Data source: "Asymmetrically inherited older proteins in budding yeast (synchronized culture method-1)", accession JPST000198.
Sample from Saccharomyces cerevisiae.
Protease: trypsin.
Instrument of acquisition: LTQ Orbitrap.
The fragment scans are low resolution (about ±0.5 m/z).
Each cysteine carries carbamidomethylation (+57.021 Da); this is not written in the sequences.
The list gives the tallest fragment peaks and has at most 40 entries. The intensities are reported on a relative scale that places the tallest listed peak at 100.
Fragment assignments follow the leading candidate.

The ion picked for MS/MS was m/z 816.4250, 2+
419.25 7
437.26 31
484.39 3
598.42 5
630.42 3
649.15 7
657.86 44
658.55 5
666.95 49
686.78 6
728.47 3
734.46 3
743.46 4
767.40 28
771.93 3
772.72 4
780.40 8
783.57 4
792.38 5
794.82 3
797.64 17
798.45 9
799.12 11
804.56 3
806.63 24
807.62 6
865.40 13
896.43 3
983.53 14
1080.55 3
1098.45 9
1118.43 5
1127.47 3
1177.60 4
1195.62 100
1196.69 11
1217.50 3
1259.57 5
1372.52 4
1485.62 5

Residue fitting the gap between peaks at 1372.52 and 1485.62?
The peaks are 113.10 apart, matching leucine or isoleucine (L/I) with residue mass 113.08.

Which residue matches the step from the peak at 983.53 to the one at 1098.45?
Here the gap is 114.92, a match for aspartate (D) with its residue mass of 115.03.

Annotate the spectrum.
y_7 = 767.40, y_8 +E = 896.43, y_9 +S = 983.53, y_10 +D = 1098.45, y_11 +P = 1195.62, y_11^2 = 598.42, y_12^2 +H = 666.95, b_3 +WLH = 437.26, b_7 = 865.40, b_11 = 1259.57, b_11^2 = 630.42, b_12 +L = 1372.52, b_12^2 = 686.78, b_13 +L = 1485.62, b_13^2 = 743.46, y_4-18 = 484.39, y_10-18 = 1080.55, y_11-18 = 1177.60, y_12-18^2 = 657.86, b_3-18 = 419.25, y_11 13C = 1196.69

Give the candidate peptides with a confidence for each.
WLHPDSEPPAELLK
Assignment confidence: near certain, 99%